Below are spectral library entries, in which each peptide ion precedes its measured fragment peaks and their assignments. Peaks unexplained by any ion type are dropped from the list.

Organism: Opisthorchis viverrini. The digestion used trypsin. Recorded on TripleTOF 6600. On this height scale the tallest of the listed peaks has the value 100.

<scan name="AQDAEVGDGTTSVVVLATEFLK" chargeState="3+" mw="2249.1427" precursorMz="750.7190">
<peak_mz>708.386 821.480 1213.516 920.546 1019.605 1114.455 1429.687 536.314 200.102 515.198 637.358 407.260 1118.694 1330.642 1306.747 614.293 690.377 1132.505 315.126 183.077 386.160 586.287 1542.764 449.209 671.310 803.450 1231.552 1205.749 926.378</peak_mz>
<y>100 66 62 60 37 33 31 29 26 26 26 24 21 20 19 18 18 18 17 17 15 15 15 14 14 14 14 13 12</y>
<annotation>"y6" "y7" "b13-H2O" "y8" "y9" "b12-H2O" "b15" "y4" "b2" "b5" "y5" "y3" "y10" "b14" "y12" "b6" "y6-H2O" "b12" "b3" "b2-NH3" "b4" "a6" "b16" "ATEF internal" "b7" "y7-H2O" "b13" "y11" "b10-H2O"</annotation>
</scan>
Est. probability: 0.99

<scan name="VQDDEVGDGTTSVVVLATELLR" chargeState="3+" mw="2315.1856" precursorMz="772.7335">
<peak_mz>702.419 815.500 1013.650 914.555 1186.479 631.388 1402.625 686.299 1501.683 228.134 1285.559 401.287 288.210 858.335 1099.441 1384.614 1204.515 175.116 1112.698 530.332 1303.565 1016.415 1614.790 587.240 1483.699 668.286 684.392 171.152 199.147 1199.736 995.623</peak_mz>
<y>100 92 78 77 74 65 58 45 43 39 30 27 27 27 26 26 24 23 22 22 22 19 19 18 18 16 16 15 15 15 14</y>
<annotation>"y6" "y7" "y9" "y8" "b12-H2O" "y5" "b14" "b6" "b15" "b2" "b13-H2O" "y3" "y2" "b8" "b11-H2O" "b14-H2O" "b12" "y1" "y10" "y4" "b13" "b10" "b16" "b5" "b15-H2O" "b6-H2O" "y6-H2O" "VV-CO internal" "VV internal" "y11" "y9-H2O"</annotation>
</scan>
Est. probability: 0.99

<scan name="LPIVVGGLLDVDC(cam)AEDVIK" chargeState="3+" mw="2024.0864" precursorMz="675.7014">
<peak_mz>949.454 749.500 977.603 834.409 423.297 522.362 603.320 1048.538 636.423 1076.691 310.217 1163.510 1276.627</peak_mz>
<y>100 47 42 39 28 20 20 20 19 15 13 13 13</y>
<annotation>"y8" "b8" "b10" "y7" "b4" "b5" "y5" "y9" "b7" "b11" "PIV internal" "y10" "y11"</annotation>
</scan>
Est. probability: 0.99